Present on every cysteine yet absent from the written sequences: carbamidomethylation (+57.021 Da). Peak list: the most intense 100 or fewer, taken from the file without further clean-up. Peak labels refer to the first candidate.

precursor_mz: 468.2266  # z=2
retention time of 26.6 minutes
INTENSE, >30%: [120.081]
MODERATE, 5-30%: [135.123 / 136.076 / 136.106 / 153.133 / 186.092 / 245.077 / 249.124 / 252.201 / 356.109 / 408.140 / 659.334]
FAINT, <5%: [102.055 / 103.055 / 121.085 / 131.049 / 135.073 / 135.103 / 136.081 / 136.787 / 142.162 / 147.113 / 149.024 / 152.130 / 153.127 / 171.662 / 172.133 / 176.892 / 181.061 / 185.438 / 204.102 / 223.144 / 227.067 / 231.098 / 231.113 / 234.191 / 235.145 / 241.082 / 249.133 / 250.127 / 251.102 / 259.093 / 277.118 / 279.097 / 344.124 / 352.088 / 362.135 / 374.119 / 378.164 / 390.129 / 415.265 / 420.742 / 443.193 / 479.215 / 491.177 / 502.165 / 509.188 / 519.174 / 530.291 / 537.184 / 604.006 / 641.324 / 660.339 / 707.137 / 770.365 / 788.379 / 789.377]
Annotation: y1+ (153.133), y2+ (252.201), y3+ (415.265), y4+ (530.291), y5+ (659.334), y6+ (788.379), b2+ (277.118), y1-H2O+ (135.123), y1-NH3+ (136.106), y2-H2O+ (234.191), y5-H2O+ (641.324), y6-H2O+ (770.365), a2+ (249.124), a3+ (378.164), int. ED-H2O (227.067), int. EE-CO (231.098), int. EE-H2O (241.082), int. ED (245.077), int. DY-CO (251.102), int. EE (259.093), int. DY (279.097), int. EED-H2O (356.109), int. EED (374.119), int. EDY-H2O (390.129), int. EDY (408.140), int. EEDY (537.184), E immonium (102.055), F immonium (120.081), Y immonium (136.076), F immonium isotope (121.085), a2+ isotope (250.127), y5+ isotope (660.339), y6+ isotope (789.377)
Hits:
* FEEDYVK[+6.0201] (99%)
Mass error: +0.8 ppm; Backbone bonds with an ion: 6 of 6; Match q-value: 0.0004; Neutral mass: 934.439 Da

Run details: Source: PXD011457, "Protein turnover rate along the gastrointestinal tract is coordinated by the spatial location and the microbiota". The sample is from Mus musculus. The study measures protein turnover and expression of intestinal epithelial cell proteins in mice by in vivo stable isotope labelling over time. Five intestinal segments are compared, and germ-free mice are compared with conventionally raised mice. Sample details: treatment: germ-free. The proteins underwent trypsin digestion. The peptide ions were fragmented by HCD.